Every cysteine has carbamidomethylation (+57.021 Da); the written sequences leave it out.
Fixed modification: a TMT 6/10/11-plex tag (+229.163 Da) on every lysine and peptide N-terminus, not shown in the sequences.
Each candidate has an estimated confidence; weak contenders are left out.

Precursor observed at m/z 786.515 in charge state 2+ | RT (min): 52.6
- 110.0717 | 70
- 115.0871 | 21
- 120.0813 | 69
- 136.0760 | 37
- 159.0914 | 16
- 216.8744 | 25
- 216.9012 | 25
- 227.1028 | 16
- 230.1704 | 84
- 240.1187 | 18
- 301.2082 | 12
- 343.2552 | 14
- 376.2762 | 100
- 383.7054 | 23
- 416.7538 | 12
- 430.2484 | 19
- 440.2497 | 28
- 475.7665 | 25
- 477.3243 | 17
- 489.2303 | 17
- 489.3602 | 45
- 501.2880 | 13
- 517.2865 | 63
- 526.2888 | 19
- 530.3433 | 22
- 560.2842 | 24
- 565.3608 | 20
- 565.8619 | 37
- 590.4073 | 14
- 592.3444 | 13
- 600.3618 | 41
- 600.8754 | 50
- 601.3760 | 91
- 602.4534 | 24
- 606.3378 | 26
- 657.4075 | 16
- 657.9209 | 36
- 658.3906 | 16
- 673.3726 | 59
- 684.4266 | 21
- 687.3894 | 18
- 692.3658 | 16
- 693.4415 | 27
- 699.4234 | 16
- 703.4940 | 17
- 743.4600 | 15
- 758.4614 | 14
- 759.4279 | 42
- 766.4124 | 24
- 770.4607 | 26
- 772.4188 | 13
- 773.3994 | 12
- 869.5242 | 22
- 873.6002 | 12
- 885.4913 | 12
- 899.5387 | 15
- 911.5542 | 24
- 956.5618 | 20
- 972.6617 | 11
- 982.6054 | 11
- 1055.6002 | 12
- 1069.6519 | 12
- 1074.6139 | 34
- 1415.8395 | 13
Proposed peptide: AEAVVAVLLTK (confidence 99%)
Modifications: only the fixed ones; Elemental formula: C67[13C]8H132N14[15N]2O19; Cleavages seen: 10 of 10; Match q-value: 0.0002; Protein: Fatty acid synthase (Fasn, P12785); Measured neutral mass: 1571.015 Da; Order taken from the database: none
Assigned peaks:
376.2762	y1
477.3243	y2
590.4073	y3
703.4940	y4
873.6002	y6
972.6617	y7
301.2082	b1
430.2484	b2
501.2880	b3
600.3618	b4
699.4234	b5
770.4607	b6
869.5242	b7
982.6054	b8
230.1704	whole tag

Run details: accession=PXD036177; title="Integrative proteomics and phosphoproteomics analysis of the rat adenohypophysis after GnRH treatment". Sample origin: Rattus norvegicus. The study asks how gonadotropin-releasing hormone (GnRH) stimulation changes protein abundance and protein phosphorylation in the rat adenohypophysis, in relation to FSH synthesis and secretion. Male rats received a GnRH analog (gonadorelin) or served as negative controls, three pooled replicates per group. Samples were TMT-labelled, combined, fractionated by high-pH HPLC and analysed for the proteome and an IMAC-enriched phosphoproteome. Sample details: material: adenohypophysis; multiplexed conditions: negative control and GnRH (gonadorelin) treated. Protease: trypsin. Fragment spectra were generated by HCD and measured on Q Exactive HF.